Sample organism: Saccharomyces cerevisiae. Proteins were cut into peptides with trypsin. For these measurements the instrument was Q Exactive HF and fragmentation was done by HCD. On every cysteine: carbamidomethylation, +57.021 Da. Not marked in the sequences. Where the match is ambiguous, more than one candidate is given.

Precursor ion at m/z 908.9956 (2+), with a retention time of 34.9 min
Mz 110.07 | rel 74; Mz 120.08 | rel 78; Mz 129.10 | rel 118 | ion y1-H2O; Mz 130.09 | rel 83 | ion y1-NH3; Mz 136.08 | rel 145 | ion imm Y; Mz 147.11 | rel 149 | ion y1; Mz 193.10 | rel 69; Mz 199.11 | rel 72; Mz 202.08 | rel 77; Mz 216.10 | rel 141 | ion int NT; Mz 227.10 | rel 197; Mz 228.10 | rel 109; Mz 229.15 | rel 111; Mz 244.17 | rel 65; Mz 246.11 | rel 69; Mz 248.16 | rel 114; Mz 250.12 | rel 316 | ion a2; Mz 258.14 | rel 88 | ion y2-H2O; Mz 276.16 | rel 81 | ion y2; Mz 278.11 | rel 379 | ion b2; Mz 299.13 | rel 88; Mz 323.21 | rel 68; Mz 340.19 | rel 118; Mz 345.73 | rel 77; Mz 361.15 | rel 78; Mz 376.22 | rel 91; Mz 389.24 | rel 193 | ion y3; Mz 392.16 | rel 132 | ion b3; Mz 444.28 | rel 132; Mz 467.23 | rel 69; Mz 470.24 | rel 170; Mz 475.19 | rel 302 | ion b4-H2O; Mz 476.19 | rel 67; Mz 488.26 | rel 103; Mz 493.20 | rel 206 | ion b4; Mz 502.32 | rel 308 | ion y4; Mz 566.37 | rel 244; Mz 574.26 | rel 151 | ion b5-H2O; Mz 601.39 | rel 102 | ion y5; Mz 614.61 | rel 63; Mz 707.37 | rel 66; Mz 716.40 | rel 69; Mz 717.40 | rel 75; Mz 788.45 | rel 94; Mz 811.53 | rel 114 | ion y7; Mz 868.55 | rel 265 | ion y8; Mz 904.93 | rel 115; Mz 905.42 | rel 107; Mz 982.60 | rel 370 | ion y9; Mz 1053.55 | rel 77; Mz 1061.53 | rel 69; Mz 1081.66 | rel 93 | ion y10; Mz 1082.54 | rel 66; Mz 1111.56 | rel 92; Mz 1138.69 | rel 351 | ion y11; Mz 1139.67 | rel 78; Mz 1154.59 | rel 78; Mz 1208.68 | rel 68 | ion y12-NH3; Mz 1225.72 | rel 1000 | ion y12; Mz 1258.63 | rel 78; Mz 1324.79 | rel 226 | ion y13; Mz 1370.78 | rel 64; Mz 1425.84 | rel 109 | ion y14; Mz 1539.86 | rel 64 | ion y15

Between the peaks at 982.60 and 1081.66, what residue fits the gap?
A gap of 99.06 fits valine (V), residue mass 99.07.

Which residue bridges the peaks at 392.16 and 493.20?
A gap of 101.04 fits threonine (T), residue mass 101.05.

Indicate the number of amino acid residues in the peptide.
Peptide length = 17 residues.

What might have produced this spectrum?
NYNTVSGVNGPLVILEK
Confidence in the match: 99%

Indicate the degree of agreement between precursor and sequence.
The m/z calculates to 908.9938, so the error is +2.0 ppm.

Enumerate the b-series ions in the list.
b2, b3 and b4.

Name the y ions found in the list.
y1, y2, y3, y4, y5, y7, y8, y9, y10, y11, y12, y13, y14 and y15.